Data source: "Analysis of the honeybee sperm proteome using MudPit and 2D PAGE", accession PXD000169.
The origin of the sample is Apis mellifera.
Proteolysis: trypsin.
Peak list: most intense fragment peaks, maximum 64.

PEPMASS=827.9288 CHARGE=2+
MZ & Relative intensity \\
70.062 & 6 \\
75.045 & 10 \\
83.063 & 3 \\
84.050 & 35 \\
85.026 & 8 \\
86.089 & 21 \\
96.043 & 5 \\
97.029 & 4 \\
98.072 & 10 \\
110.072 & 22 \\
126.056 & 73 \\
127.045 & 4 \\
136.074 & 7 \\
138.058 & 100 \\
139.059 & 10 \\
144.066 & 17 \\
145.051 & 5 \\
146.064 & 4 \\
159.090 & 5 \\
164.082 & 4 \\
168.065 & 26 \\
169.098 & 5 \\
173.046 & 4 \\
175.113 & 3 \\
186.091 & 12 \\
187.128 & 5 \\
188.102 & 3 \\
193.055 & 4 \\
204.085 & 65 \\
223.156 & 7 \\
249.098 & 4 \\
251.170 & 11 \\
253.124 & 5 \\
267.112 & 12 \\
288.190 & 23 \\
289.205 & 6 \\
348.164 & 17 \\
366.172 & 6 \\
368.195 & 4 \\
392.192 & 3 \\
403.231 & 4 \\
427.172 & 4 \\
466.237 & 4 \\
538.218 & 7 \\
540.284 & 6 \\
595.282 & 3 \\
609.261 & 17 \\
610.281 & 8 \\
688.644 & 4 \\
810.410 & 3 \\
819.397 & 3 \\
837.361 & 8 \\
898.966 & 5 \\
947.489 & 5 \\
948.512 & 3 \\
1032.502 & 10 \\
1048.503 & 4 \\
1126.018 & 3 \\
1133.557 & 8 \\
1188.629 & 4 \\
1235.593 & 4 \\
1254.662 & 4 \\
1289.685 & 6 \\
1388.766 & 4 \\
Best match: HEVTQLTAMLEQVR
Probability: 0.85
Other candidates: nothing close
Calculated monoisotopic mass: 1653.8508 Da; Error: -4.7 ppm; Cleavages seen: 6 of 13; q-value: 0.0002; Source protein: Uncharacterized protein LOC726347 (LOC726347, A0A7M7MY95); Order not fixed by the main ion series: H1-E2, T7-V13
What each peak is: {"110.072": "immonium H", "175.113": "y1", "249.098": "b2-18", "267.112": "b2", "348.164": "b3-18", "366.172": "b3", "595.282": "b5", "819.397": "p-17^2", "947.489": "y8", "1188.629": "y10", "1235.593": "b11-18", "1289.685": "y11", "1388.766": "y12"}